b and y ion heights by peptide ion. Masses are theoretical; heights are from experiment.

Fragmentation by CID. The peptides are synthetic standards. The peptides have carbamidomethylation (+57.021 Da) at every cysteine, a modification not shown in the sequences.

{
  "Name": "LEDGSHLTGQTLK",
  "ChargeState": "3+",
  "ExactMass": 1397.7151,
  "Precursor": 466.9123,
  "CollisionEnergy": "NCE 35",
  "mz": [147.11, 181.13, 243.13, 245.16, 260.20, 320.14, 358.16, 361.24, 376.68, 380.73, 415.18, 427.21, 449.26, 455.72, 489.30, 492.78, 502.21, 519.75, 521.29, 546.32, 570.27, 578.80, 626.81, 639.27, 643.32, 647.37, 752.36, 760.46, 853.41, 897.52, 910.43, 1038.49, 1139.53],
  "RelativeIntensity": [1, 1, 10, 1, 1, 1, 1, 1, 1, 1, 1, 1, 2, 1, 1, 1, 1, 1, 11, 1, 8, 100, 1, 1, 27, 3, 1, 1, 1, 1, 1, 1, 1],
  "assignment": ["y1", "y3²⁺", "b2", "y4²⁺", "y2", "b6²⁺", "b3", "y3", "b7²⁺", "y7²⁺", "b4", "b8²⁺", "y8²⁺", "b9²⁺", "y4", "y9²⁺", "b5", "b10²⁺", "y10²⁺", "y5", "b11²⁺", "y11²⁺", "b12²⁺", "b6", "y12²⁺", "y6", "b7", "y7", "b8", "y8", "b9", "b10", "b11"]
}

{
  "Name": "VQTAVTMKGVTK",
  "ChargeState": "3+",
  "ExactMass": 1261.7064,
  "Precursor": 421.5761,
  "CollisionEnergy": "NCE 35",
  "mz": [147.11, 174.12, 228.13, 248.16, 266.68, 329.18, 332.20, 347.23, 382.72, 400.22, 404.25, 430.24, 432.25, 458.75, 467.77, 499.29, 508.28, 518.30, 532.35, 558.81, 582.33, 600.34, 663.39, 731.38, 764.43, 859.47, 863.50, 916.49, 934.54, 1015.56],
  "RelativeIntensity": [1, 1, 16, 1, 1, 5, 1, 1, 5, 1, 7, 1, 3, 1, 9, 1, 2, 100, 1, 1, 24, 1, 1, 1, 1, 1, 1, 1, 1, 1],
  "assignment": ["y1", "y3²⁺", "b2", "y2", "y5²⁺", "b3", "y6²⁺", "y3", "y7²⁺", "b4", "y4", "b8²⁺", "y8²⁺", "b9²⁺", "y9²⁺", "b5", "b10²⁺", "y10²⁺", "y5", "b11²⁺", "y11²⁺", "b6", "y6", "b7", "y7", "b8", "y8", "b9", "y9", "b10"]
}

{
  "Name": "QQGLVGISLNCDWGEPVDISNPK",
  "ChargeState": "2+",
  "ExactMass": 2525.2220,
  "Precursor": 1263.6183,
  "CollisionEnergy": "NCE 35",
  "mz": [358.21, 427.23, 445.24, 526.30, 558.32, 583.32, 621.31, 673.35, 696.40, 772.42, 783.44, 815.86, 869.47, 872.40, 896.52, 915.92, 972.46, 998.52, 1000.97, 1010.56, 1050.51, 1055.54, 1107.05, 1135.56, 1170.59, 1199.59, 1241.62, 1285.62, 1356.64, 1471.70, 1516.67, 1528.72, 1630.72, 1657.76, 1743.80, 1754.82, 1830.83, 1853.89, 1943.92, 1968.91],
  "RelativeIntensity": [1, 1, 11, 4, 17, 1, 1, 20, 7, 1, 1, 2, 100, 1, 4, 2, 2, 12, 6, 2, 10, 41, 3, 10, 3, 11, 40, 5, 13, 6, 18, 3, 29, 20, 13, 1, 68, 5, 4, 5],
  "assignment": ["y3", "b4", "y4", "b5", "y5", "b6", "y11²⁺", "y6", "b7", "y7", "b8", "y14²⁺", "y8", "y15²⁺", "b9", "y16²⁺", "y17²⁺", "y9", "y18²⁺", "b10", "y19²⁺", "y10", "y20²⁺", "y21²⁺", "b11", "y22²⁺", "y11", "b12", "y12", "b13", "y13", "b14", "y14", "b15", "y15", "b16", "y16", "b17", "y17", "b18"]
}

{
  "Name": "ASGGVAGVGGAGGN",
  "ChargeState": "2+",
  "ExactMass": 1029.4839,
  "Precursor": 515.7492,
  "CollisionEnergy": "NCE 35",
  "mz": [190.08, 247.10, 273.12, 318.14, 372.19, 375.16, 432.18, 443.22, 500.25, 531.25, 588.27, 599.31, 656.34, 659.31, 758.38, 784.39, 815.40, 841.42, 898.44],
  "RelativeIntensity": [1, 1, 1, 1, 25, 5, 100, 18, 13, 6, 22, 85, 5, 44, 1, 4, 1, 1, 3],
  "assignment": ["y2", "y3", "b4", "y4", "b5", "y5", "y6", "b6", "b7", "y7", "y8", "b8", "b9", "y9", "y10", "b11", "y11", "b12", "b13"]
}

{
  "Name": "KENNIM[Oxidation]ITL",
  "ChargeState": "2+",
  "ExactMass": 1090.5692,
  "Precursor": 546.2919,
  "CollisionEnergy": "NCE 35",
  "mz": [233.15, 258.14, 300.16, 346.23, 372.19, 373.68, 430.22, 480.74, 486.23, 493.27, 599.31, 606.35, 720.40, 746.35, 834.44, 859.43, 960.48, 963.48],
  "RelativeIntensity": [24, 1, 1, 8, 1, 4, 6, 100, 2, 24, 27, 3, 1, 21, 1, 47, 14, 1],
  "assignment": ["y2", "b2", "b5²⁺", "y3", "b3", "b6²⁺", "b7²⁺", "b8²⁺", "b4", "y4", "b5", "y5", "y6", "b6", "y7", "b7", "b8", "y8"]
}

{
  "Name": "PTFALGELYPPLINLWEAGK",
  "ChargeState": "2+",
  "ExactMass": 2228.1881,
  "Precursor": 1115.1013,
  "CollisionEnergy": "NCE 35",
  "mz": [346.18, 404.21, 417.21, 530.30, 587.32, 590.29, 619.35, 703.38, 716.36, 757.42, 817.42, 829.45, 850.46, 930.50, 992.51, 1016.05, 1043.59, 1066.57, 1089.56, 1140.64, 1237.69, 1299.70, 1400.76, 1412.78, 1513.84, 1526.83, 1639.91, 1642.88, 1699.91, 1812.99, 1825.99, 1884.03, 1955.03],
  "RelativeIntensity": [1, 1, 2, 3, 1, 2, 1, 1, 5, 1, 4, 18, 1, 3, 51, 2, 1, 1, 4, 3, 100, 1, 27, 3, 5, 1, 1, 2, 5, 1, 1, 1, 1],
  "assignment": ["b3", "y4", "b4", "b5", "b6", "y5", "y11²⁺", "y6", "b7", "y13²⁺", "y7", "b8", "y15²⁺", "y8", "b9", "y18²⁺", "y9", "y19²⁺", "b10", "y10", "y11", "b12", "y12", "b13", "y13", "b14", "b15", "y14", "y15", "y16", "b16", "y17", "b17"]
}

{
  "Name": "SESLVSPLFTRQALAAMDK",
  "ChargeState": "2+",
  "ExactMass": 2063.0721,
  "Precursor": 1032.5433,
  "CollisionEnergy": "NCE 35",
  "mz": [304.11, 393.18, 417.20, 464.22, 502.27, 516.27, 535.25, 603.30, 609.33, 626.33, 648.34, 673.36, 682.87, 700.35, 719.38, 731.40, 765.42, 774.91, 813.44, 824.45, 836.46, 847.43, 924.51, 959.49, 960.50, 1003.54, 1061.55, 1104.58, 1217.65, 1251.65, 1345.71, 1364.74, 1416.75, 1461.79, 1529.83, 1548.82, 1600.87, 1647.89, 1671.91, 1760.97, 1802.95, 1917.97],
  "RelativeIntensity": [6, 27, 11, 24, 12, 11, 39, 20, 14, 19, 24, 14, 14, 16, 22, 35, 12, 43, 85, 31, 32, 25, 85, 65, 51, 51, 13, 25, 25, 35, 24, 23, 33, 100, 92, 61, 30, 8, 41, 1, 28, 22],
  "assignment": ["b3", "y3", "b4", "y4", "y9²⁺", "b5", "y5", "b6", "b11²⁺", "y11²⁺", "y6", "b12²⁺", "y12²⁺", "b7", "y7", "y13²⁺", "b14²⁺", "y14²⁺", "b8", "y15²⁺", "b16²⁺", "y8", "y17²⁺", "b18²⁺", "b9", "y9", "b10", "y10", "b11", "y11", "b12", "y12", "b13", "y13", "b14", "y14", "b15", "y15", "b16", "y16", "b17", "b18"]
}

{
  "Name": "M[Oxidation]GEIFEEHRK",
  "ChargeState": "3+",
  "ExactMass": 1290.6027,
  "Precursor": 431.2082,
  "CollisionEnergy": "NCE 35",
  "mz": [147.11, 205.06, 220.64, 285.16, 303.21, 334.11, 349.68, 423.22, 440.27, 447.19, 479.76, 495.21, 544.28, 569.32, 572.79, 573.26, 594.26, 698.36, 723.30, 852.34],
  "RelativeIntensity": [2, 7, 11, 18, 2, 9, 7, 31, 4, 3, 72, 1, 43, 4, 100, 100, 2, 1, 3, 1],
  "assignment": ["y1", "b2", "y3²⁺", "y4²⁺", "y2", "b3", "y5²⁺", "y6²⁺", "y3", "b4", "y7²⁺", "b8²⁺", "y8²⁺", "y4", "y9²⁺", "b9²⁺", "b5", "y5", "b6", "b7"]
}

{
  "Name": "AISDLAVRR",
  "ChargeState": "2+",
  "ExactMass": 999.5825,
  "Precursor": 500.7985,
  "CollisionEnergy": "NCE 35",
  "mz": [175.12, 185.13, 251.17, 272.16, 307.71, 331.22, 365.22, 387.19, 408.74, 430.29, 465.28, 500.27, 501.33, 571.31, 614.41, 670.38, 729.44, 816.47, 826.48],
  "RelativeIntensity": [15, 6, 2, 2, 100, 2, 4, 7, 12, 5, 3, 1, 1, 2, 4, 1, 2, 3, 15],
  "assignment": ["y1", "b2", "y4²⁺", "b3", "y5²⁺", "y2", "y6²⁺", "b4", "y7²⁺", "y3", "y8²⁺", "b5", "y4", "b6", "y5", "b7", "y6", "y7", "b8"]
}

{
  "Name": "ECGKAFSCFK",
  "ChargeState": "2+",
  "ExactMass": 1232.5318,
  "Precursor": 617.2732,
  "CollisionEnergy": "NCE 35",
  "mz": [290.08, 294.18, 347.10, 347.15, 380.18, 390.67, 444.23, 454.21, 470.69, 472.74, 475.20, 541.24, 544.22, 546.23, 552.75, 688.31, 693.30, 759.35, 780.33, 887.44, 940.37, 944.47, 1087.43, 1104.50],
  "RelativeIntensity": [9, 9, 2, 2, 1, 1, 6, 15, 26, 16, 6, 39, 4, 6, 77, 58, 8, 100, 2, 9, 4, 49, 14, 2],
  "assignment": ["b2", "y2", "b3", "b6²⁺", "y6²⁺", "b7²⁺", "y7²⁺", "y3", "b8²⁺", "y8²⁺", "b4", "y4", "b9²⁺", "b5", "y9²⁺", "y5", "b6", "y6", "b7", "y7", "b8", "y8", "b9", "y9"]
}